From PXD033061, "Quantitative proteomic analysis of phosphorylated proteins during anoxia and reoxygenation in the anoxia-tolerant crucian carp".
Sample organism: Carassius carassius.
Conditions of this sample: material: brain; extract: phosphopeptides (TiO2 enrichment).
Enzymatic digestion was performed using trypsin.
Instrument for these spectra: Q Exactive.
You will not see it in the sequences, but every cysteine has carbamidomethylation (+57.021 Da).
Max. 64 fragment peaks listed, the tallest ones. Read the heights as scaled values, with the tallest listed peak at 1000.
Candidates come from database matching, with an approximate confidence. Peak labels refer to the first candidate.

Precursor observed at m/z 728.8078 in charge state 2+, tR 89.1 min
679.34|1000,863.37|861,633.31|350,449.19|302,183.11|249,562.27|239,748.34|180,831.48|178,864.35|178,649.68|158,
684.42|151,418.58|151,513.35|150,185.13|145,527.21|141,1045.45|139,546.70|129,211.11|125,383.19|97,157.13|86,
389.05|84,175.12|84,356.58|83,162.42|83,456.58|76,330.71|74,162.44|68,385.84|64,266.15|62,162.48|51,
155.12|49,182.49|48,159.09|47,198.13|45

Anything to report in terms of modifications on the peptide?
Yes. Present: phosphorylation on S4.

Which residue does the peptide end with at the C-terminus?
Arginine, R.

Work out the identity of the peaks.
175.12 y1, 449.19 y3, 562.27 y4, 633.31 y5, 748.34 y6, 863.37 y7, 185.13 b2, 1045.45 y9-H3PO4, 383.19 b4-H3PO4, 157.13 a2

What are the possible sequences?
  LAES[+79.9663]IDDALNCR	99%

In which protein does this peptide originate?
IQ motif and SEC7 domain-containing protein 1-like isoform X1 (LOC113095923, A0A6P6P7C4, Carassius auratus), residues 364 to 375; it is shared, with other genes numbering 2.

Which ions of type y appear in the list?
y1, y3, y4, y5, y6 and y7.